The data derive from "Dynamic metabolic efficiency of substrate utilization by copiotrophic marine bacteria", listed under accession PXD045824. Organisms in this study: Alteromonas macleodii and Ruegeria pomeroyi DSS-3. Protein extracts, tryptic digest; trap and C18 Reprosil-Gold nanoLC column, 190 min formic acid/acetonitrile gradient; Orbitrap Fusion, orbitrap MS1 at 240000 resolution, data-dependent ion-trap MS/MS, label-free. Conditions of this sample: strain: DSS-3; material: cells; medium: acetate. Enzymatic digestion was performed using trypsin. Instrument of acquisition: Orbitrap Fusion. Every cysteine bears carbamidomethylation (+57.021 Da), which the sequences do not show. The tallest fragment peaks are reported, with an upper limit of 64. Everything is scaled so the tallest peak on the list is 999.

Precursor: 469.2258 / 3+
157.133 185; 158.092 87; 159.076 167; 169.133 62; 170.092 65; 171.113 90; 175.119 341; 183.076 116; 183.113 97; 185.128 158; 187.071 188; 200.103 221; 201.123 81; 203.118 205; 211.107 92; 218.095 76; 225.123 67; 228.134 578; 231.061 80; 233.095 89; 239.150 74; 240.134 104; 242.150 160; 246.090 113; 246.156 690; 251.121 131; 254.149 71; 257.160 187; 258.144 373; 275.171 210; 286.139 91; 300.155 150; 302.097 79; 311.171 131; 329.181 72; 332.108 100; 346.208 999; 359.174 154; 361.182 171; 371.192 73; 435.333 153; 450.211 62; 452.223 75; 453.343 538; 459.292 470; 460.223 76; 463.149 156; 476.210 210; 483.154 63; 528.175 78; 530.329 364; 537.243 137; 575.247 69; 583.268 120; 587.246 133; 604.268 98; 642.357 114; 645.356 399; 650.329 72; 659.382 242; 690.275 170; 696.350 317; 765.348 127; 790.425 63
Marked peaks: 346.208 y3; 228.134 b2; 459.292 y4; 645.356 y6; 258.144 y2-NH3; 530.329 y5; 275.171 y2; 257.160 y2-H2O; 690.275 b6; 463.149 internal-MTDD; 359.174 b3; 300.155 internal-DAI; 332.108 internal-TDD; 211.107 b2-NH3; 302.097 internal-DDA; 460.223 b4; 371.192 internal-ADAI; 329.181 y3-NH3; 575.247 b5
Proposed peptides: {"INMTDDADAIAQK": "secure, 99%"}
Theoretical neutral mass: 1404.6555 Da; Share of listed intensity explained: 42%; Protein match: Tryptophan--tRNA ligase (trpS, Q5LWF0); Residues: 213-225; Protein's organism: Ruegeria pomeroyi; Neutral mass: 1404.656 Da; Stretches of unproven order: I1-N2, Q12-K13
Probably co-isolated: GIDLSGMSR (2+, m/z 468.23): 171.113 b2; 175.119 y1; 286.139 b3; 450.211 y4; 537.243 y5; 650.329 y6